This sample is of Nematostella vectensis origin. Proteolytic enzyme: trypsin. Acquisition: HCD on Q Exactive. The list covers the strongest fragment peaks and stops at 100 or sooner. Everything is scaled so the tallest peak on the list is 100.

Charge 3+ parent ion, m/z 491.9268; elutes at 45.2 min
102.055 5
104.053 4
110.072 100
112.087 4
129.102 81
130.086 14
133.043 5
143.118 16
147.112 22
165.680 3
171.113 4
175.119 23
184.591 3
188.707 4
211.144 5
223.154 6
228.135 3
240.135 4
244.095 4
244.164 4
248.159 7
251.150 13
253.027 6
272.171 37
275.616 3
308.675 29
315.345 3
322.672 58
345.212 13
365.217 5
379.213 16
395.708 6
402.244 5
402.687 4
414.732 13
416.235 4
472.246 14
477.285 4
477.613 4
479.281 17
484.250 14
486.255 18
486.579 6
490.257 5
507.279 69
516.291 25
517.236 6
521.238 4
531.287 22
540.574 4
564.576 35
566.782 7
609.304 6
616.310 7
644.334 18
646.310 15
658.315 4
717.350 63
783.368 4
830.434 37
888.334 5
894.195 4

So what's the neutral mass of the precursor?
By the relation M = (m/z − 1.00728) × 3, M is 1472.759 Da.

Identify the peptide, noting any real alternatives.
RVNHHLADLNER (0.99)

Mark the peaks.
{"immonium H": 110.072, "b4": 507.279, "y6": 717.350, "b5^2": 322.672, "y7": 830.434, "y1": 175.119, "y4": 531.287, "b5": 644.334, "prec-17^3": 486.255, "a4": 479.281, "b6^2": 379.213, "y5": 646.310, "y8^2": 484.250, "b8^2": 472.246, "internal HL": 251.150, "b7^2": 414.732, "internal HL-28": 223.154, "immonium E": 102.055, "immonium R-17": 112.087, "internal LN": 228.135}